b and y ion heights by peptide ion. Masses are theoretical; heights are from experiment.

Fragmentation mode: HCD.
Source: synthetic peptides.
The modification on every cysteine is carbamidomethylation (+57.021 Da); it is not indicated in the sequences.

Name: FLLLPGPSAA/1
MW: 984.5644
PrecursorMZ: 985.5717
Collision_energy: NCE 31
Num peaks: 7
248.124 1 y3
261.160 19 b2
345.177 17 y4
374.244 17 b3
402.198 7 y5
499.251 100 y6
612.335 9 y7

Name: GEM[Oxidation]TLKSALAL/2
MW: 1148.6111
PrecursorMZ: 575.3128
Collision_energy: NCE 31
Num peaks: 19
132.102 100 y1
187.071 19 b2
203.139 96 y2
316.223 2 y3
334.107 20 b3
382.186 2 b7^2
417.705 6 b8^2
435.154 17 b4
474.247 2 b9^2
548.238 23 b5
602.387 19 y6
676.333 6 b6
715.471 7 y7
763.365 10 b7
816.519 11 y8
834.403 55 b8
947.487 50 b9
963.554 6 y9
1018.524 19 b10

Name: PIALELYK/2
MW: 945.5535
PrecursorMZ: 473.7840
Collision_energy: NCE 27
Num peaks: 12
147.113 9 y1
211.144 28 b2
282.181 8 b3
310.176 8 y2
395.265 2 b4
423.260 5 y3
524.308 6 b5
552.303 4 y4
637.392 5 b6
665.387 12 y5
736.424 100 y6
849.508 29 y7

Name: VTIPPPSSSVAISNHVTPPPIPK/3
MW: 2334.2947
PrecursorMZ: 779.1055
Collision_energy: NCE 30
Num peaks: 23
147.113 8 y1
201.123 20 b2
244.166 100 y2
314.207 2 b3
454.302 3 y4
493.295 4 y9^2
551.355 10 y5
593.833 2 y11^2
648.408 42 y6
749.456 32 y7
779.430 45 b8
822.459 2 y16^2
848.524 10 y8
865.975 4 y17^2
866.462 2 b9
914.502 28 y18^2
941.507 2 b19^2
963.028 54 y19^2
1011.555 71 y20^2
1068.097 2 y21^2
1186.658 6 y11
1370.779 3 y13
1827.996 2 y18

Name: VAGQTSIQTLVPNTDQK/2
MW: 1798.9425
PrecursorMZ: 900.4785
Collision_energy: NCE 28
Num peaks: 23
147.113 1 y1
171.113 4 b2
228.134 1 b3
275.171 4 y2
356.193 4 b4
390.198 3 y3
457.241 4 b5
491.246 4 y4
544.273 3 b6
605.289 2 y5
657.357 4 b7
702.342 100 y6
785.415 3 b8
801.410 18 y7
886.463 3 b9
914.494 7 y8
999.547 5 b10
1015.542 12 y9
1098.615 6 b11
1143.600 12 y10
1256.684 6 y11
1343.717 7 y12
1444.764 6 y13

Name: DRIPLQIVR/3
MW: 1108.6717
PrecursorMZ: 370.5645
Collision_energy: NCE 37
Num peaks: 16
136.571 1 b2^2
175.119 37 y1
193.113 1 b3^2
194.139 1 y3^2
241.640 2 b4^2
258.169 2 y4^2
272.135 69 b2
274.187 19 y2
298.182 1 b5^2
385.219 100 b3
387.271 30 y3
482.272 3 b4
515.330 23 y4
595.356 11 b5
628.414 2 y5
723.415 2 b6

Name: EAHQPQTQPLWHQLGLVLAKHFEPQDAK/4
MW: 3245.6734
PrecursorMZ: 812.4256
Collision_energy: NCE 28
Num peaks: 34
147.113 60 y1
218.150 67 y2
333.177 13 y3
338.146 88 b3
466.204 100 b4
486.233 61 y8^2
550.280 11 y9^2
558.288 79 y5
565.783 13 b10^2
644.355 17 y17^3
687.331 14 y6
691.875 16 y12^2
706.381 13 y18^3
727.352 19 b12^2
776.427 33 y20^3
776.928 25 y14^2
791.381 23 b13^2
833.470 34 y15^2
834.399 58 y7
895.482 13 y23^3
897.499 27 y16^2
920.422 34 b8
927.833 64 y24^3
929.489 18 b24^3
932.976 28 b16^2
966.029 41 y17^2
971.458 67 y8
982.510 18 b17^2
1059.068 27 y18^2
1130.559 19 b10
1164.137 25 y20^2
1283.674 25 y11
1316.638 15 b11
1552.848 11 y14

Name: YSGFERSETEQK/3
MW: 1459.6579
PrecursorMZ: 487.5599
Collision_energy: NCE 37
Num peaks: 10
147.113 100 y1
251.103 20 b2
275.171 32 y2
404.214 5 y3
439.222 6 y7^2
505.262 14 y4
577.278 29 y9^2
605.789 50 y10^2
649.305 69 y11^2
721.336 7 y6